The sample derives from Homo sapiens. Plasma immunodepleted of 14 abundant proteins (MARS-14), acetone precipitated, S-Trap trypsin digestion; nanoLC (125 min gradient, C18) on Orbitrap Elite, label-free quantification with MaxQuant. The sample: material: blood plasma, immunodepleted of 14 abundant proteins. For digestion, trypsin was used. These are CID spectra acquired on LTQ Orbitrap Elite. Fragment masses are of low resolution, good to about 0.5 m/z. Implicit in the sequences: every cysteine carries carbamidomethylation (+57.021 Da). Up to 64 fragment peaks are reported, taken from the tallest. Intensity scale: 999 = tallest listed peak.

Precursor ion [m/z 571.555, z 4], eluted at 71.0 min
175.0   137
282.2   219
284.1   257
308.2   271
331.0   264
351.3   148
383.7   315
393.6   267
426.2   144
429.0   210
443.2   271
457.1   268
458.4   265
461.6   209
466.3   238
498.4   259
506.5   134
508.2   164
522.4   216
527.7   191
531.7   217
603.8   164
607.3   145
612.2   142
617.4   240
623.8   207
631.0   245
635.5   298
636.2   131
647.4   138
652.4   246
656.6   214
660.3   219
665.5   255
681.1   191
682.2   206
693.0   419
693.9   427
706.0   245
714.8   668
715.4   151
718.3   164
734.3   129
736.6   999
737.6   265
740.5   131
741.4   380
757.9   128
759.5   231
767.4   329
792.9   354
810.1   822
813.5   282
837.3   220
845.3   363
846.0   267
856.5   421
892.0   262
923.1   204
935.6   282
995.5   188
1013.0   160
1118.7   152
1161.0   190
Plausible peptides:
1. [+27.9949]-LKKPVAFSDYIHPVCLPDR, probability 75%
2. none of these, probability 25%
Peak labels: 175.0 y1 | 660.3 y5 | 759.5 y6 | 856.5 y7 | 635.5 y10^2 | 693.0 y11^2 | 736.6 y12^2 | 810.1 y13^2 | 845.3 y14^2 | 665.5 b6 | 508.2 b9^2 | 741.4 y6-18 | 647.4 b6-18 | 714.8 b12^2 or y18^3